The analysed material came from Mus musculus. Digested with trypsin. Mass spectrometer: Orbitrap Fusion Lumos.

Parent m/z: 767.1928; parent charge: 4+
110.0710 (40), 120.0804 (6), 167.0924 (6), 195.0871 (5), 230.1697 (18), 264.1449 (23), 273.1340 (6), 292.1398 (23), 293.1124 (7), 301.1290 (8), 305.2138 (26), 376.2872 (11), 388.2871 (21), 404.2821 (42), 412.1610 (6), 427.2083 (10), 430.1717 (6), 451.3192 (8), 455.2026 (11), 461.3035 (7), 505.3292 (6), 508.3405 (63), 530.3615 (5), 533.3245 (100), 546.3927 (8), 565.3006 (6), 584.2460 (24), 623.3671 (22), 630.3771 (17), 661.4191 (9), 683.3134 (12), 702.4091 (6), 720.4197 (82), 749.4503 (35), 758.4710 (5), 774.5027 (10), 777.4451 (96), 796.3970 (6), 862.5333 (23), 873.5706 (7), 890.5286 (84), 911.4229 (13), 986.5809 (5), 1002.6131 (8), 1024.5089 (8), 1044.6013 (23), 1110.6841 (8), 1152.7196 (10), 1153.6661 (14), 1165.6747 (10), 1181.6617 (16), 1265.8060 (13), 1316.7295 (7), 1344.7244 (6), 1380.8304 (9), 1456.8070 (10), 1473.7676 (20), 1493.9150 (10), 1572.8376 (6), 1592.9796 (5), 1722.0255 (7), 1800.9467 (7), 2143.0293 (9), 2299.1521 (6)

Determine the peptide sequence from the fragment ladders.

Precursor at m/z 767.1928 and 4+, hence neutral mass 3064.742 Da.

Stepping through the y ions from the C-terminus, beginning from water plus a proton (19.018):
y1 451.3192: +432.3014 = K(+304.21)
y2 508.3405: +57.0213 = G
y3 623.3671: +115.0266 = tentatively D
y4 720.4197: +97.0526 = P
y5 1152.7196: +432.2999 = K(+304.21)
y6 1265.8060: +113.0864 = L/I
y7 1380.8304: +115.0244 = D
y8 1493.9150: +113.0846 = L/I
y9 1592.9796: +99.0646 = V
y10 1722.0255: +129.0459 = E
Taking the last y ion from MH+ leaves 1343.72 = an unresolved gap

b ladder, read from the N-terminal end, beginning with a proton (1.007):
b1 404.2821: +403.2748 = V with the terminal +304.21
b2 533.3245: +129.0424 = E
b3 630.3771: +97.0526 = P
b4 777.4451: +147.0680 = F
b5 890.5286: +113.0835 = L/I
b7 1044.6013: +154.0727 = a gap that fits G + P (order open)
b8 1181.6617: +137.0604 = H
b9 1344.7244: +163.0627 = Y
b10 1473.7676: +129.0432 = E
b11 1572.8376: +99.0700 = V
b13 1800.9467: +228.1091 = a gap that fits D + L/I, or E + V, or M + P (order open)

Combined: [TMTpro]-VEPFL[gap 154.0727]HYEVLDLK[TMTpro]P[gap 115.0266]GK[TMTpro]. These steps give only the mass of each gap. Any L could be I.

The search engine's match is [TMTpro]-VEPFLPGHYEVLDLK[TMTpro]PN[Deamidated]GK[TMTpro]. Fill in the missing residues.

PG accounts for the 154.0727 gap (calc. 154.074).
N[Deamidated] accounts for the 115.0266 gap (calc. 115.027).
Total: 3064.742 Da calculated, 3064.742 Da from the precursor.

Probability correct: 0.99
Fragment annotation: 110.07 = H immonium, 120.08 = F immonium, 167.09 = int(GH-CO), 195.09 = int(GH), 273.13 = int(HY-CO), 292.14 = int(PGH), 293.11 = int(YE), 301.13 = int(HY), 305.21 = cleaved tag, 376.29 = a1, 404.28 = b1, 412.16 = int(HYE-H2O), 430.17 = int(HYE), 451.32 = y1, 455.20 = int(PGHY), 505.33 = a2, 508.34 = y2, 530.36 = int(K[TMTpro]P), 533.32 = b2, 546.39 = int(LK[TMTpro]), 584.25 = int(PGHYE), 623.37 = y3, 630.38 = b3, 661.42 = int(DLK[TMTpro]), 683.31 = int(PGHYEV), 702.41 = y4-H2O, 720.42 = y4, 749.45 = a4, 758.47 = int(DLK[TMTpro]P), 774.50 = int(LDLK[TMTpro]), 777.45 = b4, 862.53 = a5, 890.53 = b5, 1044.60 = b7, 1152.72 = y5, 1153.67 = a8, 1181.66 = b8, 1265.81 = y6, 1316.73 = a9, 1344.72 = b9, 1380.83 = y7, 1473.77 = b10, 1493.92 = y8, 1572.84 = b11, 1592.98 = y9, 1722.03 = y10, 1800.95 = b13